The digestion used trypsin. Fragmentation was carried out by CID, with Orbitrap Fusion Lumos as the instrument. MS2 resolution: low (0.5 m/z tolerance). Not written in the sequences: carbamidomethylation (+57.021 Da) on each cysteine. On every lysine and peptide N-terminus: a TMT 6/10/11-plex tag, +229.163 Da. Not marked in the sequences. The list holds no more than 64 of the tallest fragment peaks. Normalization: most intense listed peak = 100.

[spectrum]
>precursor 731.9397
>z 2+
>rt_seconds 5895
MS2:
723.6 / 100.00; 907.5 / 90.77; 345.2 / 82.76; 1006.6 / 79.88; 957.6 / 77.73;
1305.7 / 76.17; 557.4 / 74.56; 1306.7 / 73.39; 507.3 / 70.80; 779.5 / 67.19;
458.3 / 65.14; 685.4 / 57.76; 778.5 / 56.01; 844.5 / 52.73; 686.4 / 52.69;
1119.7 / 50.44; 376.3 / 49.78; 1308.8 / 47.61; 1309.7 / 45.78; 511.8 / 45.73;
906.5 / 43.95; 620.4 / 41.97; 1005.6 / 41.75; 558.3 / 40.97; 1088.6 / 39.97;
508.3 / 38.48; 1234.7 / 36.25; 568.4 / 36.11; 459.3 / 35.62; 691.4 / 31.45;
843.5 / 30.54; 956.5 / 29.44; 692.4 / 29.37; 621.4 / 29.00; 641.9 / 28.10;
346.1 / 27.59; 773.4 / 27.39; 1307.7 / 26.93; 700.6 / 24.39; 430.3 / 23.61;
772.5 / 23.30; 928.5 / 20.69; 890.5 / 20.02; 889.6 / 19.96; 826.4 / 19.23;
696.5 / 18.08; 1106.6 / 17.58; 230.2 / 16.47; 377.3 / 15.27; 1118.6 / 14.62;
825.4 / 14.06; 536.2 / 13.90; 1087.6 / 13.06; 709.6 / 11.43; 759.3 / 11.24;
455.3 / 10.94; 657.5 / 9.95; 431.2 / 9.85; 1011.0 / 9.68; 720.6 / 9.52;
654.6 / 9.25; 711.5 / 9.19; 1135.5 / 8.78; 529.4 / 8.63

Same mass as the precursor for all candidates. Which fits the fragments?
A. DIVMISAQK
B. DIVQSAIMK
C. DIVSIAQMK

Result: B, DIVQSAIMK. Looking at matched b and y ions, we get 8 for A, 17 for B and 10 for C.

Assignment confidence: 0.99
Fragment assignments:
376.3	y1
507.3	y2
620.4	y3
691.4	y4
778.5	y5
906.5	y6
1005.6	y7
1118.6	y8
345.2	b1
458.3	b2
557.4	b3
685.4	b4
772.5	b5
843.5	b6
956.5	b7
1087.6	b8
889.6	y6-NH3
825.4	b6-H2O
826.4	b6-NH3
430.3	a2
529.4	a3
928.5	a7
377.3	y1 iso1